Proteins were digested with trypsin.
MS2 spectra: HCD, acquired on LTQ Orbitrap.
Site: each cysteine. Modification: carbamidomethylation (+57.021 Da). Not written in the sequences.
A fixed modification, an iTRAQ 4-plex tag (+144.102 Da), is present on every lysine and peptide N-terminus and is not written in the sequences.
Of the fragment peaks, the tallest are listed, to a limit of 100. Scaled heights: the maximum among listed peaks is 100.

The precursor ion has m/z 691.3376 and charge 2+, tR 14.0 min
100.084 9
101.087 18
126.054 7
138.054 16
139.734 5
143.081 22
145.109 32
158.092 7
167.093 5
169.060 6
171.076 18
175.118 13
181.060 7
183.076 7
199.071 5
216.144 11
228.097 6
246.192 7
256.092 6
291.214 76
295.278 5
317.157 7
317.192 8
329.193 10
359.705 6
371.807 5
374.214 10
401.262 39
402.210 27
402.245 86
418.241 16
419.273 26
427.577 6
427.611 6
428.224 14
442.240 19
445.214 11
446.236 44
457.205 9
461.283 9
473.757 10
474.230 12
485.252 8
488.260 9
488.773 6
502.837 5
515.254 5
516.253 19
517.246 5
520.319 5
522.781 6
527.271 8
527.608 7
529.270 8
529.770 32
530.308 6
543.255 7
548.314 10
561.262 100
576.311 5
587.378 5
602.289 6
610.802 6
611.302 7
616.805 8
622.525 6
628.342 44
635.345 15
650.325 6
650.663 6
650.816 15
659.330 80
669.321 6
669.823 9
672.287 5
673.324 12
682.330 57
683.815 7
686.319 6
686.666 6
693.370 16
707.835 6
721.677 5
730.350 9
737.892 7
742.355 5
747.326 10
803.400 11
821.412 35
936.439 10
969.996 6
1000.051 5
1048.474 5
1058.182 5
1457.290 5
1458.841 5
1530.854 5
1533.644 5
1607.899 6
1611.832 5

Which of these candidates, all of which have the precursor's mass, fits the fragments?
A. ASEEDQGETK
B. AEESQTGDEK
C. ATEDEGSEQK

The peptide is ATEDEGSEQK (C). Matches (b and y ions) = 4 for A, 5 for B and 11 for C.

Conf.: 99%
Peaks accounted for:
145.109: cleaved tag
216.144: b1
291.214: y1
317.192: b2
401.262: y2-H2O
402.245: y2-NH3
418.241: a3
419.273: y2
428.224: b3-H2O
446.236: b3
530.308: y3-H2O
543.255: b4-H2O
548.314: y3
561.262: b4
635.345: y4
682.330: precursor-H2O++
747.326: b6
803.400: y6-H2O
821.412: y6
936.439: y7